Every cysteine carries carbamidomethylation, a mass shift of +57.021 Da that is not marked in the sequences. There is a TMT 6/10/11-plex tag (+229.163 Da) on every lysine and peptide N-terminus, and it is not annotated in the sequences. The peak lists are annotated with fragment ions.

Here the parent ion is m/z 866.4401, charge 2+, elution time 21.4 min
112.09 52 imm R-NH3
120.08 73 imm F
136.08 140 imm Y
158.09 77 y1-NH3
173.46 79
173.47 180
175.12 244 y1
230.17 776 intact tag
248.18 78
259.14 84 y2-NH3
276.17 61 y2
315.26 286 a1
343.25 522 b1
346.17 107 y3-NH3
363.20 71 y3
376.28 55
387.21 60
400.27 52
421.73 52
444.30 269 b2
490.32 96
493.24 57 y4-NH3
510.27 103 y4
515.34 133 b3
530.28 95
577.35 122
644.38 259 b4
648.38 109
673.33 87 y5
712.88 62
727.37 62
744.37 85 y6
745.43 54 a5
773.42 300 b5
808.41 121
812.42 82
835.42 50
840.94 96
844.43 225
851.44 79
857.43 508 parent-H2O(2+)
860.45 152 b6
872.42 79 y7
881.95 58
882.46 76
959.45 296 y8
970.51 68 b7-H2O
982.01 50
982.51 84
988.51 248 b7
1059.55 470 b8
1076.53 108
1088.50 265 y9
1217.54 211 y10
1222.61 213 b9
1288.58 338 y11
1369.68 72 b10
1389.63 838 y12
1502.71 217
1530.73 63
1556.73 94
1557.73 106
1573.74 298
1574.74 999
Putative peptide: LTAEESQAYFSTR
Assignment confidence: 0.99
Mods: only the fixed ones
Elemental formula: C73[13C]4H119N18[15N]O26
Bonds covered: 12 of 12
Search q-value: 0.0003
Species: Chaetomium thermophilum

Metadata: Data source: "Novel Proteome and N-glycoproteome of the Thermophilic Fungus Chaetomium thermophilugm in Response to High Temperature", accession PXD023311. The sample analysed here came from Thermochaetoides thermophila. The study asks how the thermophilic fungus Chaetomium thermophilum adapts to high temperature. Mycelia grown for 3 days at the minimum, optimum and maximum growth temperatures (30, 50 and 55 °C) were compared by TMT-labelled quantitative proteomics and HILIC-enriched N-glycoproteomics. Conditions of this sample: strain: CGMCC 3.17990; material: mycelium; medium: CCM medium; time: 3 days growth; temperature: 30, 50 and 55 °C mixed in one TMT set; fraction: 17. Proteolytic enzyme: trypsin. Fragmentation: HCD; instrument: Q Exactive Plus.